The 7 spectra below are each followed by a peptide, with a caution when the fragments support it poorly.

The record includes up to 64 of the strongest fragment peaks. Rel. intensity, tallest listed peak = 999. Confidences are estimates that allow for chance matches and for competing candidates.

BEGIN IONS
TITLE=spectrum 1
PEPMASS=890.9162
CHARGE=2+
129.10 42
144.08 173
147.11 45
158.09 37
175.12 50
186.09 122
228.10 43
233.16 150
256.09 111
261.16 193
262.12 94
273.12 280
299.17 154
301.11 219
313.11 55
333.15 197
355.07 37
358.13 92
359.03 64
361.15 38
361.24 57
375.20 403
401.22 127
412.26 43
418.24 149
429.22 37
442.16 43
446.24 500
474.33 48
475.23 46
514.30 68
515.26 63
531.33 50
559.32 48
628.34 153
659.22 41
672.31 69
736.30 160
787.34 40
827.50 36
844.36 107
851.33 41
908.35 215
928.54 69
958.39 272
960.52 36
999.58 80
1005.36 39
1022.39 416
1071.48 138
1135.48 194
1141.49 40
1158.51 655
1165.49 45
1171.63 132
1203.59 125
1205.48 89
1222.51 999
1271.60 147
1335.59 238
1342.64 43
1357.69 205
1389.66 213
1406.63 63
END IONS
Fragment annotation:
ion	m/z
y1-NH3	158.09
y1	175.12
internal NA	186.09
a2	233.16
b2	261.16
internal FN	262.12
internal NE[Carbamidomethyl]-CO	273.12
internal NAI	299.17
internal NE[Carbamidomethyl]	301.11
internal FNA	333.15
b3	375.20
a4	418.24
b4-NH3	429.22
b4	446.24
y3	475.23
a5	531.33
b5	559.32
b6-H2O	628.34
y5-CH4SO	672.31
y5	736.30
y7-CH4SO	844.36
y6	851.33
y7	908.35
y8-CH4SO	958.39
y8-NH3	1005.36
y8	1022.39
y9-CH4SO	1071.48
y9	1135.48
y10-CH4SO	1158.51
y10-NH3	1205.48
y10	1222.51
y11-CH4SO	1271.60
y11	1335.59
y12-CH4SO	1342.64
y12	1406.63
Possible peptides:
- IFNAISLNGDNM[Oxidation]NE[Carbamidomethyl]R (75%)

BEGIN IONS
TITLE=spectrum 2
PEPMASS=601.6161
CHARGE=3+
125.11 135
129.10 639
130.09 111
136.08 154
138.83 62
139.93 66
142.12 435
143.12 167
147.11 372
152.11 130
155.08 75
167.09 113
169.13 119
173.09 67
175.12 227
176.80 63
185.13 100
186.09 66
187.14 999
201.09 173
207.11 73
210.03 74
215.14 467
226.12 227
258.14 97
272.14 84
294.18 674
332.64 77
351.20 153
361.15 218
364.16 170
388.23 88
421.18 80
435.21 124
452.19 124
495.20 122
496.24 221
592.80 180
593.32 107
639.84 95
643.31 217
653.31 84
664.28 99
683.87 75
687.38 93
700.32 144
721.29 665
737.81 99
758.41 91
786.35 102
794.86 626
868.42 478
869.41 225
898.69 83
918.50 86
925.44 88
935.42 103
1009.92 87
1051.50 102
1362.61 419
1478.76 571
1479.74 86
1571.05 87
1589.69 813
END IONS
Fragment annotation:
ion	m/z
y1-H2O	129.10
y1-NH3	130.09
y1	147.11
a2	187.14
b2	215.14
y2	294.18
internal PE[Carbamidomethyl]H	421.18
internal E[Carbamidomethyl]HQ	452.19
y4	496.24
y5	643.31
y11^2	653.31
internal PE[Carbamidomethyl]HQGD	721.29
y12-NH3^2	737.81
y13-NH3^2	786.35
y13^2	794.86
y7	868.42
b8	935.42
Possible peptides:
- LTPE[Carbamidomethyl]HQGDPQFSDFK (25%)
- LTPEHQGD[Carbamidomethyl]PQFSDFK (25%)
- LTPEH[Carbamidomethyl]QGDPQFSDFK (20%)
The doubt is over which residue is modified.

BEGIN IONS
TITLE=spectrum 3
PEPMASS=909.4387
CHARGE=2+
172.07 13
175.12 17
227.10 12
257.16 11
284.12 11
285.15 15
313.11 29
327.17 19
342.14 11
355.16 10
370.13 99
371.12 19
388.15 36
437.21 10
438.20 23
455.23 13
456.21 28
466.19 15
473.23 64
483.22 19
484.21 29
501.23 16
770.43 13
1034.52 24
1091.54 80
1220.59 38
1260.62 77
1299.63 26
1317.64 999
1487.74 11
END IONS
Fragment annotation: nothing assigned
Possible peptides: unassigned

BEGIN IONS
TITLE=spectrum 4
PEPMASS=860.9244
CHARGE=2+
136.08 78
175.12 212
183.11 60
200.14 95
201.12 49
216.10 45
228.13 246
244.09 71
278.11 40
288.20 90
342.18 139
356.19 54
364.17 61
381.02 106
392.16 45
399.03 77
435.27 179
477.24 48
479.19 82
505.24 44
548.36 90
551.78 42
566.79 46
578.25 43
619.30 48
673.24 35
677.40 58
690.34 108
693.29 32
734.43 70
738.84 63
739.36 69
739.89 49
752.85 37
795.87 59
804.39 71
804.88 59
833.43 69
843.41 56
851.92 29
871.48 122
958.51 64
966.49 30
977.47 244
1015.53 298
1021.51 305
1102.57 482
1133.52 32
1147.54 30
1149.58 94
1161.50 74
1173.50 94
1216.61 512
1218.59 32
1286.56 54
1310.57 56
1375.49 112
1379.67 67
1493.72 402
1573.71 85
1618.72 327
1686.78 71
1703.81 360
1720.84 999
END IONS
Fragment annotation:
ion	m/z
imm(Y)	136.08
y1	175.12
a2	200.14
b2	228.13
internal NY	278.11
y2	288.20
b3	342.18
internal NNY	392.16
y3	435.27
a4	477.24
b4	505.24
y4	548.36
y9^2	551.78
y5	677.40
y11^2	690.34
y12-NH3^2	738.84
y13-NH3^2	795.87
y13^2	804.39
p-H2O^2	851.92
y6	871.48
y7	958.51
y8	1015.53
y9	1102.57
b10	1173.50
y10	1216.61
y11	1379.67
y12	1493.72
p	1720.84
Possible peptides:
- LNNYNSGSH[Carbamidomethyl]EIFLR (60%)
- LNNYNSGSHE[Carbamidomethyl]IFLR (10%)
The doubt is over which residue is modified.

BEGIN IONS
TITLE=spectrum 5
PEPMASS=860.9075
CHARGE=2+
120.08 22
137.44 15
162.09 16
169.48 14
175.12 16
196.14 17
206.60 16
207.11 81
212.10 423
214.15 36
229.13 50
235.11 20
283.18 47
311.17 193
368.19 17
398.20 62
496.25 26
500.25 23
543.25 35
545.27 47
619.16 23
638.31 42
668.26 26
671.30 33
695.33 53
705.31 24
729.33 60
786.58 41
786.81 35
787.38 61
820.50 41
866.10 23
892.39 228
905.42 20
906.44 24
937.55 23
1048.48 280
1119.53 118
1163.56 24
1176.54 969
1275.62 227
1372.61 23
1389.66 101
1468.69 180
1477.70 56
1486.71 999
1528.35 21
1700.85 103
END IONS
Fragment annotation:
ion	m/z
imm(F)	120.08
a2	207.11
internal PN	212.10
b2	235.11
internal PNV	311.17
internal PNVG	368.19
internal SPNV	398.20
y4	543.25
b5	545.27
y11^2	638.31
y12^2	695.33
y5	729.33
y14^2	787.38
y6	892.39
y8	1048.48
y9	1119.53
y10	1176.54
y11	1275.62
y12-NH3	1372.61
y12	1389.66
y13-H2O	1468.69
y13	1486.71
Possible peptides:
- FSPNVGAGVYWH[Carbamidomethyl]SDK (40%)
- FSPNVGAGVYWHSD[Carbamidomethyl]K (35%)
The doubt is over which residue is modified.

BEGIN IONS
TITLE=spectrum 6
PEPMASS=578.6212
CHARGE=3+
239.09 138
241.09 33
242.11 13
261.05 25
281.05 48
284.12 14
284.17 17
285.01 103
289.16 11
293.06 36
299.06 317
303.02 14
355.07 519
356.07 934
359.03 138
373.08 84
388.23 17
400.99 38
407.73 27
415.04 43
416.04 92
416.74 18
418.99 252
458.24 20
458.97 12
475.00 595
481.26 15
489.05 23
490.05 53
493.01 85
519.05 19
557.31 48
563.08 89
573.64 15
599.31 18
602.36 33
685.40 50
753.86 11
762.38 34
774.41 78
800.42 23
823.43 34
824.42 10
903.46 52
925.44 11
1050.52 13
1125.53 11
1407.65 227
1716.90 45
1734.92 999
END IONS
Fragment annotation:
ion	m/z
y2	284.17
y5	599.31
y12^2	753.86
y6	762.38
y7	925.44
y11	1407.65
Possible peptides:
- LNVPE[Carbamidomethyl]AQYYTDVHK (35%)

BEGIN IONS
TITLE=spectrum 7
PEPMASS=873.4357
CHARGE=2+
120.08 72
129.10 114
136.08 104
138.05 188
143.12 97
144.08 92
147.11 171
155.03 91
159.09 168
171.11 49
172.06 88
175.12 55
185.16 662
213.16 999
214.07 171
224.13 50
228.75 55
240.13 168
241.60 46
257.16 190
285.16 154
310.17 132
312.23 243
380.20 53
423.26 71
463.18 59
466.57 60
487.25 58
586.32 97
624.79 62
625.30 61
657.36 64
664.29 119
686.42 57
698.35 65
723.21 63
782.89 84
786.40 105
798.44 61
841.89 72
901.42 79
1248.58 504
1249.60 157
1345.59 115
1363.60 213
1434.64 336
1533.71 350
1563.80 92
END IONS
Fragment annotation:
ion	m/z
y1-H2O	129.10
imm(Y)	136.08
internal VA-CO	143.12
y1	147.11
internal VA	171.11
a2	185.16
b2	213.16
y2	310.17
b3	312.23
y3	423.26
internal S[Formyl]PSY	463.18
y4	586.32
y10^2	624.79
y5	657.36
y6	786.40
y7	901.42
y10	1248.58
y11-H2O	1345.59
y11	1363.60
y12	1434.64
y13	1533.71
Possible peptides:
- VLVAS[Formyl]PSYDEAYLYK (90%)
Formula: C82H120N16O26; Explained intensity: 64%; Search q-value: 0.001; Source protein: Tetratricopeptide repeat-containing protein (SAMN05444388_1117, A0A1M5T6F1)

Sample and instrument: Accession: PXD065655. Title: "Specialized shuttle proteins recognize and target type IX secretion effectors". The specimen is from Flavobacterium johnsoniae. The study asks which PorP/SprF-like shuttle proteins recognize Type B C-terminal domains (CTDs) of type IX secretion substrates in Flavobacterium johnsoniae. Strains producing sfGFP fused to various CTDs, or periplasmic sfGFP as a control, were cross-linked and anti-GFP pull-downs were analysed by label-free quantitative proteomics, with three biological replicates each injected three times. Digestion protease: trypsin. Measurements were performed with Q Exactive Plus as the instrument. Fragment m/z values are singly charged equivalents where a charge could be assigned, and as recorded otherwise.